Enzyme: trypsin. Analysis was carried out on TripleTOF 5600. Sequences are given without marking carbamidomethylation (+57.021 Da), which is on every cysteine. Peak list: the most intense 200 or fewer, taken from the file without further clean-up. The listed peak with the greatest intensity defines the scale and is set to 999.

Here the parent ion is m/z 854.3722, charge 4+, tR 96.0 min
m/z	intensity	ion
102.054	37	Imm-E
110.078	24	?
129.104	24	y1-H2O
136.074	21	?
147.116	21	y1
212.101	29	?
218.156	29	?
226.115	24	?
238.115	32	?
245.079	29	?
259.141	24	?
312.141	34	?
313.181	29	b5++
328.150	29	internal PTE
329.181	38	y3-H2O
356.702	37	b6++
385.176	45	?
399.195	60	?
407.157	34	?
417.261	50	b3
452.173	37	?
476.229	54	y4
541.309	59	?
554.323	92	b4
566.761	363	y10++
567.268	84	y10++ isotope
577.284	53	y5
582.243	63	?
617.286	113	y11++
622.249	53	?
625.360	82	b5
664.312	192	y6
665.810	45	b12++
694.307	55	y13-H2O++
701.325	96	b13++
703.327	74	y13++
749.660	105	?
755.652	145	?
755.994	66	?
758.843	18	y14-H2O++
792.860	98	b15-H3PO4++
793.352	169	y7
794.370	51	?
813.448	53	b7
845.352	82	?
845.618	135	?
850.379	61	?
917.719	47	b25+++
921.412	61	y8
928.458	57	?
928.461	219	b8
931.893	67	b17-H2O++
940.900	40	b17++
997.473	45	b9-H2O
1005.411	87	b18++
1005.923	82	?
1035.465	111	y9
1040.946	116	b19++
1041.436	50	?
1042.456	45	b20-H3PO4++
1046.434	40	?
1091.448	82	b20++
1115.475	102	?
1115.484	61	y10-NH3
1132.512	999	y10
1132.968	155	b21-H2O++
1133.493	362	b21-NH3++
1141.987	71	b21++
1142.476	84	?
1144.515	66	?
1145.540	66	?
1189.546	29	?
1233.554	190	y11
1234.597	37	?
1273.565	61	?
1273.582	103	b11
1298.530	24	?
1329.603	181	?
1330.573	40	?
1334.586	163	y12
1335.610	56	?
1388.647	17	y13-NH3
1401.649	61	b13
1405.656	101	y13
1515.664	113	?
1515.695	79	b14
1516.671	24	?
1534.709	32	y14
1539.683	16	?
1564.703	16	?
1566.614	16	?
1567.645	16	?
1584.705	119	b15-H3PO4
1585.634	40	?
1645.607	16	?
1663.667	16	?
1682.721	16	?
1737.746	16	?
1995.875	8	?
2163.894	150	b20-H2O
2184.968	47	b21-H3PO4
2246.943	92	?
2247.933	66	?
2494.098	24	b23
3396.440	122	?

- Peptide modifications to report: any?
  Yes. Modification(s): phosphorylation on S15.

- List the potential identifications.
  RFLHASTDSEEGANS(ph)PTEATTPNQESTEEAK (secure, 99%)

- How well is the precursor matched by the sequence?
  By calculation the m/z is 854.3706, which means an error of +1.9 ppm.

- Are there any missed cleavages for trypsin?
  1 in total, after R1.

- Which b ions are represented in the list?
  b3, b4, b5, b6, b7, b8, b11, b12, b13, b14, b17, b18, b19, b20, b21, b23 and b25.

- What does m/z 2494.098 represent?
  The ion observed at m/z 2494.098 is b23. It represents the first 23 residues (RFLHASTDSEEGANSPTEATTPN), charge 1+.